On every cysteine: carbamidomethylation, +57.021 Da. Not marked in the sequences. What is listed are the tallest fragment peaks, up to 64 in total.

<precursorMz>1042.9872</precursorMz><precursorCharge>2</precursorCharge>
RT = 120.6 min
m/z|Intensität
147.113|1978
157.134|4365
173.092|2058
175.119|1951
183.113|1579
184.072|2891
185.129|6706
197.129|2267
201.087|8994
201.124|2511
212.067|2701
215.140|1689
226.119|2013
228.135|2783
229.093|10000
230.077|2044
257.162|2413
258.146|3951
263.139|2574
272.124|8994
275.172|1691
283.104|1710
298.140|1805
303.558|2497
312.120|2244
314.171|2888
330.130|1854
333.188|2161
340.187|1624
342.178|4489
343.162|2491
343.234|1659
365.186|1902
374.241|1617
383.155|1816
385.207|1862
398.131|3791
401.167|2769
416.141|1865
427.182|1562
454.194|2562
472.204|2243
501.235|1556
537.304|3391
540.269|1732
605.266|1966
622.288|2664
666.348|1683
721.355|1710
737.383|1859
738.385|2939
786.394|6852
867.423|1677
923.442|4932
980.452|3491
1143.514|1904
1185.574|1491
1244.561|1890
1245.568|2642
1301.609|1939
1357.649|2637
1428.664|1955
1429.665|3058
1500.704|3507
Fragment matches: -
Call: unknown
Precursor neutral mass: 2083.960 Da

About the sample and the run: The sample material stems from Staphylococcus aureus. Sample details: strain: SA191REV (sequence type 239); material: cells; medium: LB. Digest: trypsin. Instrument used: Q Exactive HF.